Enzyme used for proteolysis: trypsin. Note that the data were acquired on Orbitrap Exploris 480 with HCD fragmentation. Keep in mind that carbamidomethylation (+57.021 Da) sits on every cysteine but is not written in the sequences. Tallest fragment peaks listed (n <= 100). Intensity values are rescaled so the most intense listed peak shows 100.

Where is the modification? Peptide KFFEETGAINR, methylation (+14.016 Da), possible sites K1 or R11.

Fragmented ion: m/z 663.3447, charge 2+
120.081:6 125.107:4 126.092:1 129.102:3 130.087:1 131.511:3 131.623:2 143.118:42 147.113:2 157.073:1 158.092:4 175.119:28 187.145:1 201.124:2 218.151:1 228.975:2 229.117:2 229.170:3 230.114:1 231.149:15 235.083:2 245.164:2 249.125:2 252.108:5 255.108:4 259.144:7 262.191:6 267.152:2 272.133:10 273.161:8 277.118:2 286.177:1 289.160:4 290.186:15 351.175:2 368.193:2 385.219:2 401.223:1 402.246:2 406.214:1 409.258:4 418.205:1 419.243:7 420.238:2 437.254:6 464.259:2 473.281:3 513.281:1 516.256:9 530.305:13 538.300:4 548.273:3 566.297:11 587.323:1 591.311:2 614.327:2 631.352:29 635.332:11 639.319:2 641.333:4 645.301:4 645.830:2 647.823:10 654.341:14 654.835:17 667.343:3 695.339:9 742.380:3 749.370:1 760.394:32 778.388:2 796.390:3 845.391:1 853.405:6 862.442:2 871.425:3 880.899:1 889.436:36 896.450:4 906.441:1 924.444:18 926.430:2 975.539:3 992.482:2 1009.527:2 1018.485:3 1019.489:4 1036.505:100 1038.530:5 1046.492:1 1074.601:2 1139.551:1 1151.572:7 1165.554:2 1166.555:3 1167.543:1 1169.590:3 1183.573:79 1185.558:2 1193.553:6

Site = K1; peptide = K[+14.0157]FFEETGAINR. Compatible with y8 at 889.436, y9 at 1036.505 and y10 at 1183.573: K1. Not compatible: R11.

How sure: 90%
Labelled peaks:
  120.081 immonium F
  158.092 y1-NH3
  175.119 y1
  230.114 int. TGA
  249.125 int. FE-CO
  262.191 a2
  272.133 y2-NH3
  273.161 b2-NH3
  277.118 int. FE
  289.160 y2
  290.186 b2
  385.219 y3-NH3
  402.246 y3
  409.258 a3
  418.205 b7-H2O++
  419.243 b3-H2O
  437.254 b3
  473.281 y4
  513.281 y5-NH3
  530.305 y5
  538.300 a4
  566.297 b4
  614.327 y6-NH3
  631.352 y6
  654.341 p-H2O++
  654.835 p-NH3++
  667.343 a5
  695.339 b5
  742.380 y7-H2O
  760.394 y7
  796.390 b6
  853.405 b7
  871.425 y8-H2O
  889.436 y8
  896.450 a8
  906.441 b8-H2O
  924.444 b8
  1018.485 y9-H2O
  1036.505 y9
  1151.572 b10
  1165.554 y10-H2O
  1166.555 y10-NH3
  1183.573 y10